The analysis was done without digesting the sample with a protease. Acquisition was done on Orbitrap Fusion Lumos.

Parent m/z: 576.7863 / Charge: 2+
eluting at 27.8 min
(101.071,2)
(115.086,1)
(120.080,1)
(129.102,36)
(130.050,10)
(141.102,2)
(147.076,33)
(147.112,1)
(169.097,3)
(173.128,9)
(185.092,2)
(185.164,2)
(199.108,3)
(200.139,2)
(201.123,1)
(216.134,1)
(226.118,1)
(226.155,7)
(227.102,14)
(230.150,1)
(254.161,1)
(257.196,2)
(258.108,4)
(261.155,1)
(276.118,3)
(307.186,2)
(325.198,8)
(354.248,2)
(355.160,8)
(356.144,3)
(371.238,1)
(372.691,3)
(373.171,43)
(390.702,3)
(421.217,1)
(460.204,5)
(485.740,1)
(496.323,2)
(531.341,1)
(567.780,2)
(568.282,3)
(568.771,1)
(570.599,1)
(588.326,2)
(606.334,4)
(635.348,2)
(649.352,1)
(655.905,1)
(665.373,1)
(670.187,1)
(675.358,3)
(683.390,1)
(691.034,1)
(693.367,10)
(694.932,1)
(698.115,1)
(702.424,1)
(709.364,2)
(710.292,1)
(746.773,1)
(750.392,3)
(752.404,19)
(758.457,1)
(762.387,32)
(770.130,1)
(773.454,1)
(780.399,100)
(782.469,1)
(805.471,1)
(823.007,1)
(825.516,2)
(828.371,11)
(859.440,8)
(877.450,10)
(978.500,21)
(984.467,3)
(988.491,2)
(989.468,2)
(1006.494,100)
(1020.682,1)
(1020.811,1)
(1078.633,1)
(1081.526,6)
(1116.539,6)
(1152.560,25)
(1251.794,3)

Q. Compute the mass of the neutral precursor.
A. Multiplying (m/z − 1.00728) by 2 gives a neutral mass of 1151.558 Da.

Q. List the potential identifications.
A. APRPPSSSPEQ [almost certain]

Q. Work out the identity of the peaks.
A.
1006.494: b10
780.399: b8
373.171: y3
147.076: y1
762.387: b8-H2O
1152.560: prec
978.500: a10
752.404: a8
227.102: internal-PE
828.371: y8
130.050: y1-NH3
877.450: b9
693.367: b7
325.198: b3
859.440: b9-H2O
355.160: y3-H2O
1081.526: y10
460.204: y4
258.108: y2-H2O
606.334: b6
984.467: y9
199.108: internal-PE-CO
276.118: y2
356.144: y3-NH3
390.702: b8++
169.097: b2
675.358: b7-H2O
101.071: Imm-Q
567.780: prec-H2O++
141.102: a2
988.491: b10-H2O
185.092: internal-PS
588.326: b6-H2O
307.186: b3-H2O
989.468: b10-NH3
254.161: internal-PR
665.373: a7

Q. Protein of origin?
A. Serine/threonine-protein phosphatase 6 regulatory subunit 3 (PPP6R3, Q5H9R7), residues 846 to 856.

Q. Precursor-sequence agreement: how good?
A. By calculation the m/z is 576.7858, which means an error of +0.8 ppm.

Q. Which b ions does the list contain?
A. b2, b3, b6, b7, b8, b9 and b10.

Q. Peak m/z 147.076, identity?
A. The peak at m/z 147.076 is assigned to y1, which represents the last residue (Q), charge 1+.